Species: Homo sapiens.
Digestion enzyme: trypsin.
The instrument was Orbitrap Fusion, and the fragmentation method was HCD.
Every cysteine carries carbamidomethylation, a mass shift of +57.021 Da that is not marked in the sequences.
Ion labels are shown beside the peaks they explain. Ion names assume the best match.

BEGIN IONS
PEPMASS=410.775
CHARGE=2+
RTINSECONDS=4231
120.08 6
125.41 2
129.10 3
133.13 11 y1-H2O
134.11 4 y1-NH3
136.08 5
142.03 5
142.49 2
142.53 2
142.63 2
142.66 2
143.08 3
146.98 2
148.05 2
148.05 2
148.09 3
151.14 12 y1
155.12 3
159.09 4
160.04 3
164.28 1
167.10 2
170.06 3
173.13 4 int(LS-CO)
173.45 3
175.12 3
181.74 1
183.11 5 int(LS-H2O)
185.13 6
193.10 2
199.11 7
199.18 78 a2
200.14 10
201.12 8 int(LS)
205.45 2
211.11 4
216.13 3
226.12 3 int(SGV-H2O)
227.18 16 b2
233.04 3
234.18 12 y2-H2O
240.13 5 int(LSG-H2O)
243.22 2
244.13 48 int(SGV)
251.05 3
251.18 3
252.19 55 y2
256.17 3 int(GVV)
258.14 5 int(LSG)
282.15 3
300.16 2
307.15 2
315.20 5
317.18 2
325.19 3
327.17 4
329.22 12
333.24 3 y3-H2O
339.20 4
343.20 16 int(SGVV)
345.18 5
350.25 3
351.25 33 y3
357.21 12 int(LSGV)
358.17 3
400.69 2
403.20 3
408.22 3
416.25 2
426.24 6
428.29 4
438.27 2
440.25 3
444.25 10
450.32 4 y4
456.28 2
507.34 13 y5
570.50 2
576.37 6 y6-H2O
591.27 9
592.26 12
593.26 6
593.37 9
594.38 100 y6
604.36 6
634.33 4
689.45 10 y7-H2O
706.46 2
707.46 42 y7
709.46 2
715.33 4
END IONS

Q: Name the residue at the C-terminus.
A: Lysine, written K.

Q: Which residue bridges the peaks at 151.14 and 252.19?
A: Gap: 101.05 | Match: threonine (T) | Residue mass: 101.05

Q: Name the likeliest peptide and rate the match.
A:
1) ILSGVVTK(+4)	0.99